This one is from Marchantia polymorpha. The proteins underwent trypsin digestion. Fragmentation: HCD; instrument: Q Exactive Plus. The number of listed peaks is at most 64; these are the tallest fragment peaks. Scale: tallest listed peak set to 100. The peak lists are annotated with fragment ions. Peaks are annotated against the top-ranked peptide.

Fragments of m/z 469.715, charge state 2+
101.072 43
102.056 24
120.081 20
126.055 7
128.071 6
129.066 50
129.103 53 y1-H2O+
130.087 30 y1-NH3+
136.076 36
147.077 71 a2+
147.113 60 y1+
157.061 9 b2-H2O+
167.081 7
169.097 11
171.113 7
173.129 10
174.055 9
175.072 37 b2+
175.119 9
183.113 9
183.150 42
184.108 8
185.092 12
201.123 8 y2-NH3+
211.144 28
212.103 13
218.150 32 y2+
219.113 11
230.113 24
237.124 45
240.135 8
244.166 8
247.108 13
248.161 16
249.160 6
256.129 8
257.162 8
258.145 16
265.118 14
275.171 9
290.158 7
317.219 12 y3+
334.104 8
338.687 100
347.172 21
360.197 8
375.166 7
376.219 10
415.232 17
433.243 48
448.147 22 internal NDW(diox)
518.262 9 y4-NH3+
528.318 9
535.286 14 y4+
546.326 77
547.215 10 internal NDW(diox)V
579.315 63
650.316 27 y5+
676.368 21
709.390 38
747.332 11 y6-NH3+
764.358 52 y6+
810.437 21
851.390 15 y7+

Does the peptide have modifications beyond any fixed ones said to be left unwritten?
Yes, record dioxidation on W5.

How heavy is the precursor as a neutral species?
Using (m/z − 1.00728) × 2, the mass is 937.415 Da.

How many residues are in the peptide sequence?
Residues: 8.

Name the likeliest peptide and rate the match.
  SSNDW(diox)VAK [0.90]

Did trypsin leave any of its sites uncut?
Zero missed sites.